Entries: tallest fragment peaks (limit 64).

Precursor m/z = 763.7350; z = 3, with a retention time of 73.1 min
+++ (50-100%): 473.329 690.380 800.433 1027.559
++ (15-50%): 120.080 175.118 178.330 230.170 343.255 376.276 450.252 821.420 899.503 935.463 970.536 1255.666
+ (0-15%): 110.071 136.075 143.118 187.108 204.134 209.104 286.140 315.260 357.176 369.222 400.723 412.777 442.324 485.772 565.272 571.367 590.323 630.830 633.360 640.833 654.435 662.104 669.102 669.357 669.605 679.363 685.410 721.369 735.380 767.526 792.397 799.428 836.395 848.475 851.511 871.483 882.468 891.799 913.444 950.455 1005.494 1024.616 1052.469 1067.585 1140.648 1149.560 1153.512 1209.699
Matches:
  [+229.1629]-LVENDVAGIDVNMGC[+57.0215]PK[+229.1629] | 99%
Modifications: a TMT 6/10/11-plex tag on the N-terminus, carbamidomethylation on C15 and a TMT 6/10/11-plex tag on K17
Molecular formula: C92[13C]8H167N23[15N]2O31S2
Monoisotopic mass: 2288.1910 Da
Precursor mass error: -3.4 ppm
Share of listed intensity explained: 63%
Bond coverage: 16 of 16
Species: Homo sapiens
Fragment annotation: y_1 (376.276), y_2 (473.329), y_3 (633.360), y_4 (690.380), y_5 (821.420), y_6 (935.463), y_8 (1149.560), b_1 (343.255), b_2 (442.324), b_3 (571.367), b_4 (685.410), b_5 (800.433), b_6 (899.503), b_7 (970.536), b_8 (1027.559), b_9 (1140.648), b_10 (1255.666), b_6-NH3 (882.468), a_1 (315.260), int. DVA (286.140), int. AGID (357.176), whole tag (230.170)

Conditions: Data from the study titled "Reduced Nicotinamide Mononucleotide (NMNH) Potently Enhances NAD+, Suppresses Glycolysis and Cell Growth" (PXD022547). The specimen is from Homo sapiens. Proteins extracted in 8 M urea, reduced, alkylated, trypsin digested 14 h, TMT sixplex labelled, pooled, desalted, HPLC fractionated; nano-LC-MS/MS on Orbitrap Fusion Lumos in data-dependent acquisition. Experimental condition: material: cultured cells. Peptides were generated by digestion with trypsin. Instrument used: Orbitrap Fusion Lumos. Fragmentation used: HCD.